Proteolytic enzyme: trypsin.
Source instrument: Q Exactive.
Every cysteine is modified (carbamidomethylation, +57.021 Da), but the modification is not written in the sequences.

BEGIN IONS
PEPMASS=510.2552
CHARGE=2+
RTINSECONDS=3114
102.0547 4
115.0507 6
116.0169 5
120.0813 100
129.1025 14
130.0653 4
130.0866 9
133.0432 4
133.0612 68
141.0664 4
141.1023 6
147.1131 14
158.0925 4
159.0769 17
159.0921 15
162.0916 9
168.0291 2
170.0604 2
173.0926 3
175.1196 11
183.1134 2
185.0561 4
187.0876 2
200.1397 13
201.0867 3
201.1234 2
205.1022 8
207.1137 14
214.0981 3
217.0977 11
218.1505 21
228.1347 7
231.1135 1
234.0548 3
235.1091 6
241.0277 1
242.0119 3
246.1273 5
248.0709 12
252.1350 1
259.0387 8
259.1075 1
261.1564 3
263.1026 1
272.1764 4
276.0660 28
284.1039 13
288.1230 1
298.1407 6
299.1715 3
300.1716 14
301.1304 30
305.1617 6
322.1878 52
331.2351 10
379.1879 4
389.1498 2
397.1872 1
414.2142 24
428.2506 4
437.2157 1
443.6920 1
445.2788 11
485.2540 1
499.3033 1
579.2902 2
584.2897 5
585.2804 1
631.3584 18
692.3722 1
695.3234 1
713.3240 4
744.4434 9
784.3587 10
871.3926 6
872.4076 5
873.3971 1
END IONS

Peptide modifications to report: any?
No reportable modification.

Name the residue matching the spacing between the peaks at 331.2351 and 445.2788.
Gap 114.0437: asparagine (N), residue mass 114.0429.

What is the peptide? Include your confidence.
DCLWNIAK
Confidence: 0.99

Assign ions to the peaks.
276.0660: b2, 414.2142: internal-LWN, 218.1505: y2, 631.3584: y5, 159.0921: W immonium, 147.1131: y1, 129.1025: y1-H2O, 200.1397: y2-H2O, 248.0709: a2, 445.2788: y4, 331.2351: y3, 130.0866: y1-NH3, 744.4434: y6, 133.0432: C(cam) immonium, 428.2506: y4-NH3, 299.1715: internal-NIA, 201.1234: y2-NH3, 389.1498: b3, 485.2540: internal-WNIA, 873.3971: b7

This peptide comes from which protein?
DUF4398 domain-containing protein (HMPREF9195_01441, A0AA87NM54, Treponema medium), residues 166 to 173.